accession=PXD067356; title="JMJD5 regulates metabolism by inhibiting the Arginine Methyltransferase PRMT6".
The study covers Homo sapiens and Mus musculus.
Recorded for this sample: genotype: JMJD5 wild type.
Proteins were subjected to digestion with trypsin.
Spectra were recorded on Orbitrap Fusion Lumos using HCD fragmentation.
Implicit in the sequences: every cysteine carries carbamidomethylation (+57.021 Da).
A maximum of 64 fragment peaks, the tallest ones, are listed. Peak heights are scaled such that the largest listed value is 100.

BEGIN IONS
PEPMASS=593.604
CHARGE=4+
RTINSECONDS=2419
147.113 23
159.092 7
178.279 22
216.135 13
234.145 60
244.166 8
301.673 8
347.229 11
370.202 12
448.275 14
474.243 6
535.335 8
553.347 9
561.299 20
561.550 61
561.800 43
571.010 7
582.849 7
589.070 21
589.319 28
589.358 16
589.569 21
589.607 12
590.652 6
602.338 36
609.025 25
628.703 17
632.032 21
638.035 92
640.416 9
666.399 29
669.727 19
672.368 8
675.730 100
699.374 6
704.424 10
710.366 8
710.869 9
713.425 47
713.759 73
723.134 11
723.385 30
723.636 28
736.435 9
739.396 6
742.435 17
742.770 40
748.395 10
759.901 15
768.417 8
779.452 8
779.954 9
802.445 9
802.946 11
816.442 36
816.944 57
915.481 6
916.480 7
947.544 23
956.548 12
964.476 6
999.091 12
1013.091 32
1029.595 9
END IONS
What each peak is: 675.730 b19 3+; 638.035 b18 3+; 713.759 b20 3+ iso1; 234.145 y2; 713.425 b20 3+; 742.770 b21 3+ iso1; 1013.091 b19 2+; 609.025 b17 3+; 947.544 b18-H2O 2+; 147.113 y1; 742.435 b21 3+; 448.275 b12 3+; 216.135 y2-H2O; 956.548 b18 2+; 347.229 y3; 779.954 y15 2+ iso1; 1029.595 y10; 779.452 y15 2+; 571.010 b16 3+
Putative peptide: ARIRGLFSAITRPTAVNSLISK (very likely, 90%)
Modified residues: none; Formula: C105H183N33O29; Monoisotopic mass: 2370.3859 Da; Cleavages seen: 8 of 21; Protein's organism: Homo sapiens; Stretches of unproven order: A1-F7, S8-R12, P13-V16